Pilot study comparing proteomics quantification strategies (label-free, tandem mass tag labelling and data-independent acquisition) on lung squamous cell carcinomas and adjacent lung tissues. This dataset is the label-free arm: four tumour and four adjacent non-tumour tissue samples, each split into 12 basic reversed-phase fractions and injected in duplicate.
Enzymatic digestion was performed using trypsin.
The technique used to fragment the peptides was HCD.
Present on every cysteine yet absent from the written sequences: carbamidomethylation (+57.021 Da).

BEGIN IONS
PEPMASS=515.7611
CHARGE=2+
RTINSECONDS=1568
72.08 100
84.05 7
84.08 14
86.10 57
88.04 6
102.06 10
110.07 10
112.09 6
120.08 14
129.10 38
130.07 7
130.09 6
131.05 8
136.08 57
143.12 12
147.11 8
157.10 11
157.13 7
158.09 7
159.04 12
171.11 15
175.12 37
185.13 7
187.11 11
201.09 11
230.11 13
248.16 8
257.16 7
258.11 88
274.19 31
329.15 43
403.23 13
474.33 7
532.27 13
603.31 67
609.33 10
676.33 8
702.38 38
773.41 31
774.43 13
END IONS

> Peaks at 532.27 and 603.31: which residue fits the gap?
A difference of 71.04 is observed; it matches alanine (A), residue mass 71.04.

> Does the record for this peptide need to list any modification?
Yes (carbamylation on the N-terminus).

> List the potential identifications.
{"[Carbamyl]-DVAVAEEVR": "99%"}

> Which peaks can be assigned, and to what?
175.12 [y_1] | 274.19 [y_2] | 403.23 [y_3] | 532.27 [y_4] | 603.31 [y_5] | 702.38 [y_6] | 773.41 [y_7] | 159.04 [b_1] | 258.11 [b_2] | 329.15 [b_3] | 158.09 [y_1-NH3] | 257.16 [y_2-NH3] | 131.05 [a_1] | 230.11 [a_2] | 143.12 [VA-CO internal] | 171.11 [VA internal] | 201.09 [AE internal] | 72.08 [immonium V] | 84.05 [immonium E-H2O] | 88.04 [immonium D] | 102.06 [immonium E] | 112.09 [immonium R-NH3]

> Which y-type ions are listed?
y1, y2, y3, y4, y5, y6 and y7.

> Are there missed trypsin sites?
Zero missed sites.

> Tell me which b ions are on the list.
b1, b2 and b3.

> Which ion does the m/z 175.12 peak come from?
That peak, m/z 175.12, is y_1: the last residue (R), charge 1+.